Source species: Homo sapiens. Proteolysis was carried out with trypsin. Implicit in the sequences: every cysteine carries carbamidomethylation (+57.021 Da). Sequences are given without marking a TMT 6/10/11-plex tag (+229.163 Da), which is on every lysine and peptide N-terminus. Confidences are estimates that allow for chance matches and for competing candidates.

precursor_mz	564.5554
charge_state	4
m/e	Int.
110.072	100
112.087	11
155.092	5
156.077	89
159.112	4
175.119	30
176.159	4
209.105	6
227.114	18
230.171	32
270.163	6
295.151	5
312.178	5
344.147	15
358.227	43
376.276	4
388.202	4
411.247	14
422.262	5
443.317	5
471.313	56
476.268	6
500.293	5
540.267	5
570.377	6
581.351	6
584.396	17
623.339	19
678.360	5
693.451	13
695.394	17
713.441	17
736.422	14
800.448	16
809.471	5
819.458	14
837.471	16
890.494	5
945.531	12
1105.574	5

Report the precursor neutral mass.
The expression (m/z − 1.00728) × 4 evaluates to 2254.192 Da.

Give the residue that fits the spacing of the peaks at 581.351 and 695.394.
With a residue mass of 114.043, asparagine (N) matches the gap of 114.043.

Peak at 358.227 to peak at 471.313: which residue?
Observed 113.086, residue mass 113.084, matched to leucine or isoleucine (L/I).

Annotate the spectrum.
175.119 y1 +R
312.178 y2 +H
411.247 y3 +V
581.351 y5 +GI
695.394 y6 +N
270.163 y7³⁺ +L
945.531 y8 +H
1105.574 y9 +C
358.227 b1 +Q
471.313 b2 +I
584.396 b3 +L
713.441 b4 +E
295.151 y2-NH3
443.317 a2
110.072 H immonium
112.087 R-NH3 immonium
230.171 tag ion

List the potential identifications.
QILESVNHCHLNGIVHR
Confidence in the match: confident
Other possibilities: -

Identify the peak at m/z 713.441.
Peak at m/z 713.441, assigned b4: the first 4 residues (QILE), charge 1+.